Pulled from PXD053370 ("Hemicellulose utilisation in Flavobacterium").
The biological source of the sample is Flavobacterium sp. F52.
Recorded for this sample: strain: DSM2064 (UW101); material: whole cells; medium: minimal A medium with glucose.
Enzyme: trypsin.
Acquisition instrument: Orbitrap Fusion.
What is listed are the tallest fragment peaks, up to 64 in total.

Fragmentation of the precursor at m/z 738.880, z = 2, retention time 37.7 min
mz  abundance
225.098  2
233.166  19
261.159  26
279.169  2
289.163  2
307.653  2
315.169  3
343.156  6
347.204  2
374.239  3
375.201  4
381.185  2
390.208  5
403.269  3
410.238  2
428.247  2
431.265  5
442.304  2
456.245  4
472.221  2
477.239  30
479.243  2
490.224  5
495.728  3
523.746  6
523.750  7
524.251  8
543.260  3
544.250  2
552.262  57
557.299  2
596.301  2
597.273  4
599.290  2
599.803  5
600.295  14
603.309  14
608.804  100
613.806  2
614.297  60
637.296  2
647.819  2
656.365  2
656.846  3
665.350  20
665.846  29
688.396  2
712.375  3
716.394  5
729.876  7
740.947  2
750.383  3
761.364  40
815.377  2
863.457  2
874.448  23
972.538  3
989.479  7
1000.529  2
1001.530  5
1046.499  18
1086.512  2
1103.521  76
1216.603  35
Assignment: FLIGGDLFHSTNR (confidence 99%)
Modifications: none
Calculated mass: 1475.7521 Da
Matched intensity: 88%
Backbone bonds with an ion: 11 of 12
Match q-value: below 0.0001
Precursor neutral mass: 1475.745 Da
What each peak is: internal HS 225.098, a2 233.166, b2 261.159, y2 289.163, b3 374.239, y6^2+ 381.185, y3 390.208, a4 403.269, b4 431.265, y4 477.239, y9^2+ 523.750, y9^2+ M+1 524.251, y10-18^2+ 543.260, y10^2+ 552.262, y5-17 597.273, y11-18^2+ 599.803, y11-17^2+ 600.295, b6 603.309, y11^2+ 608.804, y5 614.297, y12^2+ 665.350, y12^2+ M+1 665.846, a7 688.396, b7 716.394, prec-18^2+ 729.876, y6 761.364, b8 863.457, y7 874.448, y8 989.479, b9 1000.529, y9 1046.499, y10 1103.521, y11 1216.603